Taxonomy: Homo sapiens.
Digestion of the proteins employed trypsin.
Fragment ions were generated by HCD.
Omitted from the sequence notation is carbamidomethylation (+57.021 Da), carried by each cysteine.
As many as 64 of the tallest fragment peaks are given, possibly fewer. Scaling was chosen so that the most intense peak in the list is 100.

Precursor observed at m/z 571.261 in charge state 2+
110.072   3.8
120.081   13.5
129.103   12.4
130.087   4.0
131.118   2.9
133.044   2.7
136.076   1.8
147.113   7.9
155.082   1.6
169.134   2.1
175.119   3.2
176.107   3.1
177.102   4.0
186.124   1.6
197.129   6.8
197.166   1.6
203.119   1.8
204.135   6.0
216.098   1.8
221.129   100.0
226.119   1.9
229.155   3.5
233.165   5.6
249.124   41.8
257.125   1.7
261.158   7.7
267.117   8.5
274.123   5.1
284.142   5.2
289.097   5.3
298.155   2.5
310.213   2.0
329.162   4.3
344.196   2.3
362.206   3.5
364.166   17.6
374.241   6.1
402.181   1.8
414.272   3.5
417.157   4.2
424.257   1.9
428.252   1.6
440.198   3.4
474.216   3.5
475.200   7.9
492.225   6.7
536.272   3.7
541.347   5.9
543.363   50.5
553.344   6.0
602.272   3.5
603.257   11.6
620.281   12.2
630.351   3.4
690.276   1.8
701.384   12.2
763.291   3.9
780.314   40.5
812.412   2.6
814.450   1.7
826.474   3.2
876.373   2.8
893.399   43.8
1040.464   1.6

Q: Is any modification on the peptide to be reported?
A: No, none to report.

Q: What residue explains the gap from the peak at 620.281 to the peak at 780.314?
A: They sit 160.033 apart, and that matches cysteine (C) with carbamidomethylation (residue mass 160.031).

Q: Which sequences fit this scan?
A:
* TFLCQQCGK, 99%

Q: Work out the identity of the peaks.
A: y1+ 147.113, y2+ 204.135, y3+ 364.166, y4+ 492.225, y5+ 620.281, y6+ 780.314, y7+ 893.399, y8+ 1040.464, b2+ 249.124, b3+ 362.206, y1-H2O+ 129.103, y1-NH3+ 130.087, y2-H2O+ 186.124, y4-H2O+ 474.216, y4-NH3+ 475.200, y5-NH3+ 603.257, y6-NH3+ 763.291, y7-NH3+ 876.373, b3-H2O+ 344.196, a2+ 221.129, int. QQ 257.125, int. LC 274.123, int. CQ 289.097, int. LCQ 402.181, int. CQQ 417.157, imm F 120.081, imm C(cam) 133.044

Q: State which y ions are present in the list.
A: y1, y2, y3, y4, y5, y6, y7 and y8.

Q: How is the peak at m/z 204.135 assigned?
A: That peak, m/z 204.135, is y2+: the last 2 residues (GK), charge 1+.

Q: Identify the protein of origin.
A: Zinc finger protein 445 (ZNF445, P59923), residues 680 to 688.